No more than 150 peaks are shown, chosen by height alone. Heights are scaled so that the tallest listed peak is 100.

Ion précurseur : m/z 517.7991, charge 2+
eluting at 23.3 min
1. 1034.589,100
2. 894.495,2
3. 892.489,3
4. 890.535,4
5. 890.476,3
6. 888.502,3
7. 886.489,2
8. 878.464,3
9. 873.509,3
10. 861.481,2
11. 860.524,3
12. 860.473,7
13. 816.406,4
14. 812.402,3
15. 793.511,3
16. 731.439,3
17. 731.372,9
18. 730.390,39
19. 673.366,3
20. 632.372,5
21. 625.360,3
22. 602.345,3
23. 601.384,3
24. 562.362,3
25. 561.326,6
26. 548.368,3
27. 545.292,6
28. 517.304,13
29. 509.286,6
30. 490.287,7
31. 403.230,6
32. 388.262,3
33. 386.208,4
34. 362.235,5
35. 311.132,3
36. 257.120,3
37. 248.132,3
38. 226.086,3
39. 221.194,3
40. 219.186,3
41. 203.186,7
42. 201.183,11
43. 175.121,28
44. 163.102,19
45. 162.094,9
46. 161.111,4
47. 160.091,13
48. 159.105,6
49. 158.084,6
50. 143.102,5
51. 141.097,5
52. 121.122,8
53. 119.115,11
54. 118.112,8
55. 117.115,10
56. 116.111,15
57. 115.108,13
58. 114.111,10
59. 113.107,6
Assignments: 175.12 (y1+) | 403.23 (y3+) | 673.37 (y6+) | 362.24 (b1+) | 490.29 (b2+) | 561.33 (b3+) | 632.37 (b4+) | 860.47 (b6+) | 386.21 (y3-NH3+) | 509.29 (prec-NH3++) | 1034.59 (prec+) | 113.11 (reporter) | 114.11 (reporter) | 115.11 (reporter) | 116.11 (reporter) | 117.12 (reporter) | 118.11 (reporter) | 119.12 (reporter) | 121.12 (reporter) | 861.48 (b6+ M+1)
Proposed sequence: (+304.21)-GQAALDR (confidence 98%)
Mods: an iTRAQ 8-plex tag on the N-terminus
Matched intensity: 53%
Bonds covered: 5 of 6
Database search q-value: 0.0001
Species: Homo sapiens
Measured neutral mass: 1033.584 Da
Residues the ladder does not order: L5-D6

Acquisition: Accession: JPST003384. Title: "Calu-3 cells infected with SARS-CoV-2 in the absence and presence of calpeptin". The sample was sourced from Homo sapiens. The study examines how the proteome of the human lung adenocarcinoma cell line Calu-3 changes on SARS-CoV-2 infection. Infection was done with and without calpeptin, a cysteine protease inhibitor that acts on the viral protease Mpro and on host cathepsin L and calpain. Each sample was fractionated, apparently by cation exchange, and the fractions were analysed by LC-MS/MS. Sample details: strain: Calu-3; material: cells. The proteins had been digested by trypsin. Acquired on TripleTOF 5600.